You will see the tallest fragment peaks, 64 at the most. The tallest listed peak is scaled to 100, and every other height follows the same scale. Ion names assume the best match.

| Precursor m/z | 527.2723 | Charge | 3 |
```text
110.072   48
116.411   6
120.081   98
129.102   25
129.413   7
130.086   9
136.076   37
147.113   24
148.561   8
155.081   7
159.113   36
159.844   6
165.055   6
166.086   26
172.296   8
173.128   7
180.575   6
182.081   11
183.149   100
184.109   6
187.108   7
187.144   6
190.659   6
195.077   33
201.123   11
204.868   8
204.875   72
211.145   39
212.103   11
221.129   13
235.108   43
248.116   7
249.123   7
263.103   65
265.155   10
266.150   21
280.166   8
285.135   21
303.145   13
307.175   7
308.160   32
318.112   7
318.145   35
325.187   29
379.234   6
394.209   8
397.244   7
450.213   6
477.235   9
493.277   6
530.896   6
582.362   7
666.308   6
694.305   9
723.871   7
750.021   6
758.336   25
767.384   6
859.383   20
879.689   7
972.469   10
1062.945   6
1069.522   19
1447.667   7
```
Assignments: 166.086: y1, 303.145: y2, 450.213: y3, 758.336: y6, 859.383: y7, 972.469: y8, 1069.522: y9, 212.103: b2, 325.187: b3, 285.135: y2-H2O, 195.077: b2-NH3, 307.175: b3-H2O, 308.160: b3-NH3, 394.209: b4-H2O, 493.277: b5-H2O, 184.109: a2, 397.244: int(PLSV), 110.072: imm H, 120.081: imm F
Leading candidate: NPLSVPLTNGHFHF (confidence 99%)
PTMs: none
Chemical formula: C74H106N20O19
Error: +0.5 ppm
Backbone bonds with an ion: 9 of 13
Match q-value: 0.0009
Cleavage: one end was not made by the enzyme

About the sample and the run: Cleavage enzyme: trypsin. The experiment used Q Exactive as its mass spectrometer.